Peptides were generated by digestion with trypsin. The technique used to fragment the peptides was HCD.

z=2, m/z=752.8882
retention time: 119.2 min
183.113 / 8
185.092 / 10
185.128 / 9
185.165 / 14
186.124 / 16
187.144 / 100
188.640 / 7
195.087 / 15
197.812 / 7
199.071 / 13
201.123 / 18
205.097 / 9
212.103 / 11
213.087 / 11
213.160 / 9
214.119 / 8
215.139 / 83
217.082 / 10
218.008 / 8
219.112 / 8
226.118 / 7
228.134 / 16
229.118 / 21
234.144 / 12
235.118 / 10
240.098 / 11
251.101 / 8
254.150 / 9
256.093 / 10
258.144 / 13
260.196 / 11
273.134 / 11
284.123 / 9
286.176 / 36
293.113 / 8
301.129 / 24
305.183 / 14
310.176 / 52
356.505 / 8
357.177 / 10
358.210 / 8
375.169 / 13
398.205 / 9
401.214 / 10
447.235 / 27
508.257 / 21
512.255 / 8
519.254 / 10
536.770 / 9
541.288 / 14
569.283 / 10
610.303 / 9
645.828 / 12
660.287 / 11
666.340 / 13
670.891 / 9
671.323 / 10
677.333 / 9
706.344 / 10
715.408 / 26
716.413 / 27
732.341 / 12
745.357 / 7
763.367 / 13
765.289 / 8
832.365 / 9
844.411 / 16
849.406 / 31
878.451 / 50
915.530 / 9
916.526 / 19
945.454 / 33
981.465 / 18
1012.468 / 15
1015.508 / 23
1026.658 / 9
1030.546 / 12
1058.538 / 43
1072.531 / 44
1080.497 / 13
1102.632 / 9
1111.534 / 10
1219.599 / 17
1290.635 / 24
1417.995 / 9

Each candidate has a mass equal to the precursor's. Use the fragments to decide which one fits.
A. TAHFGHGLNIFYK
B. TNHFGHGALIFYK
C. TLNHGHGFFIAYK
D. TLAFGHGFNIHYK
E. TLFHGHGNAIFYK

(D)
Totals of matched b and y ions: 1 for A, 1 for B, 4 for C, 15 for D and 4 for E.

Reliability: almost certain
Matched peaks:
a2 187.144
b2 215.139
y2 310.176
y7 878.451
y9 1072.531
b10 1058.538
b3 286.176
b9 945.454
y3 447.235
internal-HY 301.129
y11 1290.635
y8 1015.508
y8²⁺ 508.257
y10 1219.599
internal-NI 228.134
internal-GH 195.087
b7-H2O 666.340
a10 1030.546
y11²⁺ 645.828
internal-HY-CO 273.134
b12-NH3²⁺ 671.323
y9²⁺ 536.770
internal-FG 205.097
internal-LA 185.128
y10²⁺ 610.303
internal-AF 219.112